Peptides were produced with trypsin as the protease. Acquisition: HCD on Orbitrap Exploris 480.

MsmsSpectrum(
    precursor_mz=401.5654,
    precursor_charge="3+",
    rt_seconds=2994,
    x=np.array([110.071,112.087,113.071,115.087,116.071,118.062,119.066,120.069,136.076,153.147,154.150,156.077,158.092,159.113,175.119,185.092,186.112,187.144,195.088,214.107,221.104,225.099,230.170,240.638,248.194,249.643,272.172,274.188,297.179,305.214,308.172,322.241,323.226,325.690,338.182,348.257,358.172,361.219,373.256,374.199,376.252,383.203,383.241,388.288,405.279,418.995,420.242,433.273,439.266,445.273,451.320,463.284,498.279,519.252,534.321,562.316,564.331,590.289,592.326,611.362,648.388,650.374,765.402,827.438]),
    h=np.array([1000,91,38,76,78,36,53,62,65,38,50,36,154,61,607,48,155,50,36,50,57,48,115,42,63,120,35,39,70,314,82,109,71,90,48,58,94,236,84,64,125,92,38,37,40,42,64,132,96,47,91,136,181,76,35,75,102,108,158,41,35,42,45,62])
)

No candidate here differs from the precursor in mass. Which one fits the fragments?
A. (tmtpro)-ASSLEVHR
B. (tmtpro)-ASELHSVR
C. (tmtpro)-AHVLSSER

B, which is (tmtpro)-ASELHSVR. Counting the matched b and y ions gives 4 for A, 10 for B and 3 for C.

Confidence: secure
Identified fragments:
175.119: y1 +R
274.188: y2 +V
361.219: y3 +S
498.279: y4 +H
249.643: y4++
611.362: y5 +L
827.438: y7 +SE
376.252: b1 +(tmtpro)-A
463.284: b2 +S
592.326: b3 +E
158.092: y1-NH3
240.638: y4-H2O++
297.179: y5-H2O++
445.273: b2-H2O
348.257: a1
564.331: a3
225.099: internal-HS
338.182: internal-LHS
110.071: imm. H
112.087: imm. R-NH3
305.214: cleaved tag